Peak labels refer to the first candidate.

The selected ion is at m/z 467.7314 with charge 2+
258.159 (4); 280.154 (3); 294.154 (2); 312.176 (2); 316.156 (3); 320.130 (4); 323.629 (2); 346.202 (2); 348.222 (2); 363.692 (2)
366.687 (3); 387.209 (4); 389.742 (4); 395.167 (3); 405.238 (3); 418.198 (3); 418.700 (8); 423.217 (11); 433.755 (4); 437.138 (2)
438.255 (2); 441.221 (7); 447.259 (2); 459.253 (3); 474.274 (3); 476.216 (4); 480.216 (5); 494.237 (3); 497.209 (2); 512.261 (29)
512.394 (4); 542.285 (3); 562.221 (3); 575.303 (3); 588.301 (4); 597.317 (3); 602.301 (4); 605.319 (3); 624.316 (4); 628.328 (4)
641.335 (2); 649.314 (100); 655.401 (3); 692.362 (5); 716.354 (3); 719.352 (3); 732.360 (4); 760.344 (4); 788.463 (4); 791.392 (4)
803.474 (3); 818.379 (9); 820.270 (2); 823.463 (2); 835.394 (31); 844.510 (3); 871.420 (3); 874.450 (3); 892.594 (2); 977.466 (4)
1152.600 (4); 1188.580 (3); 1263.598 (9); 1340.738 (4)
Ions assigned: 258.159: a2, 312.176: y2, 316.156: y5-H2O++, 418.198: y6++, 423.217: b3, 441.221: y3, 512.261: y4, 649.314: y5, 732.360: a6, 760.344: b6, 818.379: y6-NH3, 835.394: y6
Rank 1: VWHAEHR
Certainty: near certain
PTMs: none
Theoretical neutral mass: 933.4569 Da
Share of listed intensity explained: 54%
Cleavages seen: 6 of 6
Source protein: Ezrin (EZR, P15311)
Location: 174-180
Taxon: Homo sapiens
Observed mass: 933.448 Da
Peptide ends: one end was not made by the enzyme

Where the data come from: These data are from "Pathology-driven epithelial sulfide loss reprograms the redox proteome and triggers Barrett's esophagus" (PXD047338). Source organism: Homo sapiens. Sample details: material: esophageal biopsy. Proteins were cut into peptides with trypsin. The mass spectrometer used for acquisition was timsTOF Pro 2.